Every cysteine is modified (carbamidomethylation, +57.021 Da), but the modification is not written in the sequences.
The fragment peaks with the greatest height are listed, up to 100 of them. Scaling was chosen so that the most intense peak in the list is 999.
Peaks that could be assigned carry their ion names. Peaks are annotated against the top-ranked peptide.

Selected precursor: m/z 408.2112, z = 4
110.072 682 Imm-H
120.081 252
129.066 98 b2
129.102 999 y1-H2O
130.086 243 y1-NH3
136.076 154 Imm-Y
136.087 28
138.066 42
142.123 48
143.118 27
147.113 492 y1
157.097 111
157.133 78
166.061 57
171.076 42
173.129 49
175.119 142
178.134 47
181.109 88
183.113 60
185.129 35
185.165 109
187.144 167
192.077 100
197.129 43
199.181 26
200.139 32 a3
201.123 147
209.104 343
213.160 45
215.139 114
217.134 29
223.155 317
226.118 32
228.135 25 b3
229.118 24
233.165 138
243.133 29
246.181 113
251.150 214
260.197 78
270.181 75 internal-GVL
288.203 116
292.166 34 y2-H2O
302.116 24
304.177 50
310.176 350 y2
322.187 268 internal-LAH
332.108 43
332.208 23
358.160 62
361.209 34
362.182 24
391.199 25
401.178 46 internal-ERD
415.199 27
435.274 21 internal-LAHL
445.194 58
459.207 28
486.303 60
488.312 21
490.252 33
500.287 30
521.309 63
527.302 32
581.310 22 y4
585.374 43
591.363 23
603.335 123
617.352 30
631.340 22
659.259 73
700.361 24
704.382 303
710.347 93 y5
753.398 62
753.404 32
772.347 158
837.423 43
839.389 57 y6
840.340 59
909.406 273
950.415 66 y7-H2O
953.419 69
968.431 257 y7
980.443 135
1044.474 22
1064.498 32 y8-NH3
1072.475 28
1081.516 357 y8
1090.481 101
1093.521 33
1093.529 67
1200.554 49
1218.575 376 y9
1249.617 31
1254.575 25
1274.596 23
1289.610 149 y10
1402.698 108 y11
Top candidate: AGVLAHLEEERDYK
Probability: 99%
Mods: none; Elemental formula: C71H112N20O24; Calculated monoisotopic mass: 1628.8158 Da; Bonds covered: 11 of 13; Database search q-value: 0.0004; Precursor neutral mass: 1628.816 Da; Stretches of unproven order: A1-G2, R11-D12

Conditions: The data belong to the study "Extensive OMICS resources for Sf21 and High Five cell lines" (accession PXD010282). Species in the dataset: Spodoptera frugiperda and Trichoplusia ni. Experimental condition: strain: Sf21; material: cells; extract: tryptic peptides, high pH reversed-phase prefractionated; method: MaxQuant Andromeda peak list, HCD FTMS. The digestion used trypsin. Fragment peaks have been charge-reduced to 1+ wherever their charge could be determined.